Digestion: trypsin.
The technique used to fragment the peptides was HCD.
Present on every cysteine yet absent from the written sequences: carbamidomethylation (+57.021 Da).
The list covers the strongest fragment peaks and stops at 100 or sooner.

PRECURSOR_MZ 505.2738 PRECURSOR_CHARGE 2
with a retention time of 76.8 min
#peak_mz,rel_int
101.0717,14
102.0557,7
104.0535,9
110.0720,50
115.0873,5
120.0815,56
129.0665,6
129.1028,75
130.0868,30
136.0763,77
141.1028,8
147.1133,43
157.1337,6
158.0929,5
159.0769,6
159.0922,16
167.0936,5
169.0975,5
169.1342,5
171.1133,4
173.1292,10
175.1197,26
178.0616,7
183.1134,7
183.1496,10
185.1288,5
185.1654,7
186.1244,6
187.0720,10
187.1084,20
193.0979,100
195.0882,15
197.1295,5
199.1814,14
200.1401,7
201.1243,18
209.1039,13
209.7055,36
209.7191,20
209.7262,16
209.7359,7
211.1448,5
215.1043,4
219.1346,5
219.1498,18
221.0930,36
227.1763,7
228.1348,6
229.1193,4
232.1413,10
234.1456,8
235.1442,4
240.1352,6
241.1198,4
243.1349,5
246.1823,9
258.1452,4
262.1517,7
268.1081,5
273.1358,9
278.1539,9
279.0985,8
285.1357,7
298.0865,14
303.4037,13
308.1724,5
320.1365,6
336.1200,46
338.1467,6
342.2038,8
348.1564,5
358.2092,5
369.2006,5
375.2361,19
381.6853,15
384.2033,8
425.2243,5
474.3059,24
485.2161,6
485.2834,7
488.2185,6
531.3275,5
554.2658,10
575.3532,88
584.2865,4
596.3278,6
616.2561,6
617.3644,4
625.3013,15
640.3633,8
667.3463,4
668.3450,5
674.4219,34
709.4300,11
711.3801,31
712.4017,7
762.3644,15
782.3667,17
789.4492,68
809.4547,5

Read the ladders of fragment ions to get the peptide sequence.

Neutral precursor mass: 1008.533 Da, from m/z 505.2738 at charge 2+.

The y series is read from the C-terminus and starts from water plus a proton (19.018):
y1 175.1197: +156.1019 = R
y2 262.1517: +87.0320 = S
y3 375.2361: +113.0844 = L/I
y4 474.3059: +99.0698 = V
y5 575.3532: +101.0473 = T
y6 674.4219: +99.0687 = V
y7 789.4492: +115.0273 = D
Mass difference, last y ion to MH+: 220.09 = a gap that could be G + Y

b ions: N-terminus first, starting mass one proton (1.007):
b2 221.0930: +220.0857 = a gap that could be G + Y
b3 336.1200: +115.0270 = D

Reading, N- to C-terminus: (220.0857 Da)DVTVLSR (unresolved stretches are given as masses). I and L are not distinguished.

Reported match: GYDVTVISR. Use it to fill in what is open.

220.0857 Da is GY, whose residues add up to 220.085.
Peptide mass: 1008.524 Da (calculated).

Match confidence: 0.99
Ions assigned: y(1) = 175.12, y(2) = 262.15, y(3) = 375.24, y(4) = 474.31, y(5) = 575.35, y(6) = 674.42, y(7) = 789.45, b(2) = 221.09, b(3) = 336.12, y(1)-NH3 = 158.09, y(3)-NH3 = 358.21, a(2) = 193.10, immonium Y = 136.08
Probably mixed in: VFHAEFMK/2 at m/z 504.75, with y(1) = 147.11, y(2) = 278.15, b(3) = 384.20, y(3) = 425.22, y(4) = 554.27, b(5) = 584.29, y(5) = 625.30, y(6) = 762.36